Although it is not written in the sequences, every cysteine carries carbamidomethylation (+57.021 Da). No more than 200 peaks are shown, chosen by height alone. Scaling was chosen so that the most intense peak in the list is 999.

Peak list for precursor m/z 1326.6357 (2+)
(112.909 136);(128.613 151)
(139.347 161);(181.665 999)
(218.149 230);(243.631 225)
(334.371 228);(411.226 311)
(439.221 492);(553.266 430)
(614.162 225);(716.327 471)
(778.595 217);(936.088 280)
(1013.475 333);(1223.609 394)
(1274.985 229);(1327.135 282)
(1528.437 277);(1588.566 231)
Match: [-17.0265]-QDLVNYAGVSGDLNPIHWDDEIAK
Estimated confidence: strong, 90%
Chemical formula: C118H174N30O40; Bond coverage: 6 of 23; Protein: (3R)-hydroxyacyl-ACP dehydratase subunit HadB (hadB, I6WYY7); Taxon: Mycobacterium tuberculosis; Neutral mass: 2651.257 Da; Residues whose order the peaks leave open: Q1-V4, A7-N14, P15-I16, H17-I22, A23-K24
Labelled peaks: 218.149 (y2), 411.226 (a4), 439.221 (b4), 553.266 (b5), 716.327 (b6), 1013.475 (y8), 1223.609 (y10)

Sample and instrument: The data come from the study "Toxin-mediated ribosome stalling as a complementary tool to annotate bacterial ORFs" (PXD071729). Biological source: Mycobacterium tuberculosis H37Rv. The protein sample was treated with trypsin for digestion. Mass spectrometer: Orbitrap Eclipse.